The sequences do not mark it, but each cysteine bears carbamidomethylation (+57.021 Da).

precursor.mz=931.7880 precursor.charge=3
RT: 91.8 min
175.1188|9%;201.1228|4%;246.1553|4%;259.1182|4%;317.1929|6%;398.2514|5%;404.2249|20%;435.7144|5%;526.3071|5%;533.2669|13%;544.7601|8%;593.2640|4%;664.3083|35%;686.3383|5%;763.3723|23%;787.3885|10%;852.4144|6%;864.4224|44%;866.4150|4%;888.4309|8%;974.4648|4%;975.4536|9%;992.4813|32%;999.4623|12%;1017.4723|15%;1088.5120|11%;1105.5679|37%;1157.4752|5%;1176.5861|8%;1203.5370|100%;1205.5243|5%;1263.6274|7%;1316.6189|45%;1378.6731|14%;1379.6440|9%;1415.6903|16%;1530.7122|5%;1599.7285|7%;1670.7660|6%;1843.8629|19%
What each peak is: 175.1188 is y1 +R; 246.1553 is y2 +A; 317.1929 is y3 +A; 404.2249 is y4 +S; 533.2669 is y5 +E; 664.3083 is y6 +M; 763.3723 is y7 +V; 864.4224 is y8 +T; 992.4813 is y9 +Q; 1105.5679 is y10 +L; 1176.5861 is y11 +A; 1263.6274 is y12 +S; 1378.6731 is y13 +D; 398.2514 is b3 +RIQ; 526.3071 is b4 +Q; 686.3383 is b5 +C; 787.3885 is b6 +T; 888.4309 is b7 +T; 1017.4723 is b8 +E; 1088.5120 is b9 +A; 544.7601 is b9²⁺; 1203.5370 is b10 +D; 1316.6189 is b11 +I; 1415.6903 is b12 +V; 1530.7122 is b13 +D; 974.4648 is y9-H2O; 975.4536 is y9-NH3; 435.7144 is b7-H2O²⁺; 999.4623 is b8-H2O; 593.2640 is b10-H2O²⁺; 1599.7285 is b14-H2O; 1670.7660 is b15-H2O; 201.1228 is internal TV
Likeliest peptide: RIQQCTTEADIVDSALQTVMESAAR - almost certain, 99%
Mods: only the fixed ones
Chemical formula: C113H193N35O43S2
Mass error: -0.4 ppm
Bond coverage: 22 of 24
Protein: Glutamate dehydrogenase (bb8, Q9VCN3)
Protein positions: 472-496
Species: Drosophila melanogaster

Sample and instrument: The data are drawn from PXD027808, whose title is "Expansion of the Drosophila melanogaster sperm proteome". The biological material was derived from Drosophila melanogaster. Sperm in LDS buffer with reducing agent, 1D SDS-PAGE, in-gel trypsin digestion; nano C18 EASY-spray column, 120 min acetonitrile gradient; Q Exactive, data-dependent Top 20 MS/MS. Conditions of this sample: strain: w1118; material: sperm from seminal vesicles; time: 7 days old; medium: cornmeal medium. The protease used was trypsin. Tandem mass spectra were obtained on Q Exactive.